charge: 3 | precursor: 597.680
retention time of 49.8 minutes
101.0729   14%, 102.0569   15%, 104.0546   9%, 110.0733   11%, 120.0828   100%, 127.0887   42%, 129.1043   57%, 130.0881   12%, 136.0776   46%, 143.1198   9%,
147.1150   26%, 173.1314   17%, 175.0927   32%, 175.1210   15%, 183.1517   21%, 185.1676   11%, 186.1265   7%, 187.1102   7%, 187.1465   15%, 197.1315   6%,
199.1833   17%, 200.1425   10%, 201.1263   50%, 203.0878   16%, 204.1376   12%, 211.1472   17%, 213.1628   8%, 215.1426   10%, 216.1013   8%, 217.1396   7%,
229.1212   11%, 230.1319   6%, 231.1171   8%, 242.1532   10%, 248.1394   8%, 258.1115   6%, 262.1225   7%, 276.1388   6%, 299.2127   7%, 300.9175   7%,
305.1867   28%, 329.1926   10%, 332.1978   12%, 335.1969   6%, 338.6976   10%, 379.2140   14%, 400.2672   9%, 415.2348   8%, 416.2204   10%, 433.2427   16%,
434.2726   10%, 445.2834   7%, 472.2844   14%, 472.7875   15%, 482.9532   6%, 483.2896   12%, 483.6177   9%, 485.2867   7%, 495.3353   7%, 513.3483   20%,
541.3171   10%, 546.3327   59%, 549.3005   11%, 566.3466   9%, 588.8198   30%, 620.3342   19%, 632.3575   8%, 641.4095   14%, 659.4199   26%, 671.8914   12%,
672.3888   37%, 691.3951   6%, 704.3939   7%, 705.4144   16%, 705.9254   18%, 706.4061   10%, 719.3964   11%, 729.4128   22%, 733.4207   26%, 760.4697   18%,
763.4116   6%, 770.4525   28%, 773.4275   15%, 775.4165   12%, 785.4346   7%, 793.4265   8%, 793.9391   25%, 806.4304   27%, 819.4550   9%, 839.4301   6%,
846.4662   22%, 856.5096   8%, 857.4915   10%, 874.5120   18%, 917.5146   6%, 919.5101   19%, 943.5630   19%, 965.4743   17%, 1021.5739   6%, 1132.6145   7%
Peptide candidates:
1. KVATIQEFNTIIQTGK, 0.99
Theoretical neutral mass: 1789.9938 Da
Cleavages seen: 12 of 15
Precursor neutral mass: 1790.018 Da
Residues the ladder does not order: K1-A3, T4-I5
Annotation: 147.1150 y1 | 204.1376 y2 | 305.1867 y3 | 433.2427 y4 | 546.3327 y5 | 659.4199 y6 | 760.4697 y7 | 874.5120 y8 | 1021.5739 y9 | 299.2127 b3 | 513.3483 b5 | 641.4095 b6 | 770.4525 b7 | 917.5146 b8 | 1132.6145 b10 | 129.1043 y1-H2O | 130.0881 y1-NH3 | 186.1265 y2-H2O | 187.1102 y2-NH3 | 415.2348 y4-H2O | 416.2204 y4-NH3 | 856.5096 y8-H2O | 857.4915 y8-NH3 | 773.4275 y14-H2O++ | 211.1472 b2-NH3 | 495.3353 b5-H2O | 101.0729 immonium Q | 102.0569 immonium E | 120.0828 immonium F

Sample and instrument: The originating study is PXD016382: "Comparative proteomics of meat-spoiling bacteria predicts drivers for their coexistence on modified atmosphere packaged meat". The proteins underwent trypsin digestion. The peptide ions were fragmented by HCD; the mass spectrometer was Q Exactive HF-X.